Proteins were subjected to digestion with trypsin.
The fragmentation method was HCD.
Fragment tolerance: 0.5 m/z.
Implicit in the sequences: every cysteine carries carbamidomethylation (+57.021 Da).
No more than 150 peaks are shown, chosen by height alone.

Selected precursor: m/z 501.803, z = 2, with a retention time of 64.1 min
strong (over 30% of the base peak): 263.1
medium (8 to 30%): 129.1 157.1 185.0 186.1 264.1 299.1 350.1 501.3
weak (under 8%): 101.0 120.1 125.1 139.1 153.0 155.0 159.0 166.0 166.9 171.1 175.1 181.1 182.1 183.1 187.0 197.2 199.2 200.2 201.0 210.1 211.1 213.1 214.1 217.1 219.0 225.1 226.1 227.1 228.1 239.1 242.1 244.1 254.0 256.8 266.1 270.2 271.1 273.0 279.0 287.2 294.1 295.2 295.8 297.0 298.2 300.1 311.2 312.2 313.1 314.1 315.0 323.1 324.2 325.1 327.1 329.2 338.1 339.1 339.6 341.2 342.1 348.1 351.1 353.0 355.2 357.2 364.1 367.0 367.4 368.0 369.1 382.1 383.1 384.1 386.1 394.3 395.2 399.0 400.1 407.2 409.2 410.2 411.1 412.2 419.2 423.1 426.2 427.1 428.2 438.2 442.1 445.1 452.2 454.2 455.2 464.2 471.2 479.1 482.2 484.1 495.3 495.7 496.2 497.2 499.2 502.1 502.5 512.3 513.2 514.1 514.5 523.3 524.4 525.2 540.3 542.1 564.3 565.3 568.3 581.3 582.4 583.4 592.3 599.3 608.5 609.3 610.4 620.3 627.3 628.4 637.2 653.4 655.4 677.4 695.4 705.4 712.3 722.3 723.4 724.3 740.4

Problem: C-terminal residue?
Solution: The residue is phenylalanine (F).

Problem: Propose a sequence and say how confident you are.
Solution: IKANLLSPF (almost certain)

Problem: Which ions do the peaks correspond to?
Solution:
ion	m/z
y2	263.1
y3	350.1
b5	540.3
b4	427.1
b3	313.1
b2	242.1
immonium F	120.1
y1	166.0
b5-NH3	523.3
b7	740.4
b6	653.4
b3-H2O	295.2
y3 isotope	351.1
b4 isotope	428.2

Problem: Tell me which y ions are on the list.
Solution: y1, y2 and y3.